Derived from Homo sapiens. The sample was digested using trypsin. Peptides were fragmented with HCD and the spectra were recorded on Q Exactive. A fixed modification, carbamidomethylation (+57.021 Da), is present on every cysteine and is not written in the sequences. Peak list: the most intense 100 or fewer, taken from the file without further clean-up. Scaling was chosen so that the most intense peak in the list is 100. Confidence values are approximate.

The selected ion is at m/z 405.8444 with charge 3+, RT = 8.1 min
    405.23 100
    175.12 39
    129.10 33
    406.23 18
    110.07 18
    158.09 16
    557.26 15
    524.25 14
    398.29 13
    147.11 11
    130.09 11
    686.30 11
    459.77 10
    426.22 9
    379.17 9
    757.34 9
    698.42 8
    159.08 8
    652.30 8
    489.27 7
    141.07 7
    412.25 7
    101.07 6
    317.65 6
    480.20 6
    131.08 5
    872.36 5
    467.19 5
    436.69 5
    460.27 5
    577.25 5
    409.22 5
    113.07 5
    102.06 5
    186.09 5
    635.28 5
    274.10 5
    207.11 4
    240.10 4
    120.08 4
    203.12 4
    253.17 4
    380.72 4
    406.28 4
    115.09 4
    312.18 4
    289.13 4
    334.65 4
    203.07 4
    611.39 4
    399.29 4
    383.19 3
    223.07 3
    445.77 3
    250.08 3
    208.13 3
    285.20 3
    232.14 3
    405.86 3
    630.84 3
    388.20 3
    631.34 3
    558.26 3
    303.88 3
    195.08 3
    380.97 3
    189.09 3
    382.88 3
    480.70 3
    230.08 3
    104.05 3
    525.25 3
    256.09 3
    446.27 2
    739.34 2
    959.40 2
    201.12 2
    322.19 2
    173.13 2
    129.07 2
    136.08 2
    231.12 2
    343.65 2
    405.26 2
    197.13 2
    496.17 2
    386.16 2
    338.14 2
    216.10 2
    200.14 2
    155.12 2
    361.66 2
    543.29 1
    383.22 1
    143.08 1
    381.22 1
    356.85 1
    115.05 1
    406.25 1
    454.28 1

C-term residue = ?
Arginine, R.

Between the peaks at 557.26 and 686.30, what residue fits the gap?
Here the gap is 129.04, a match for glutamate (E) with its residue mass of 129.04.

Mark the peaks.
{"175.12": "y1", "312.18": "y2", "426.22": "y3", "557.26": "y4", "686.30": "y5", "343.65": "y5 2+", "757.34": "y6", "379.17": "y6 2+", "872.36": "y7", "436.69": "y7 2+", "959.40": "y8", "480.20": "y8 2+", "186.09": "b2", "334.65": "y5-H2O 2+", "240.10": "b3-NH3", "158.09": "a2", "256.09": "internal-ASD-H2O", "274.10": "internal-ASD", "102.06": "E immonium", "104.05": "M immonium", "110.07": "H immonium", "480.70": "y8 2+ isotope", "558.26": "y4 isotope"}

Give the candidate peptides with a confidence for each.
NAASDAEMNHR
Est. probability: 99%
Also possible: none close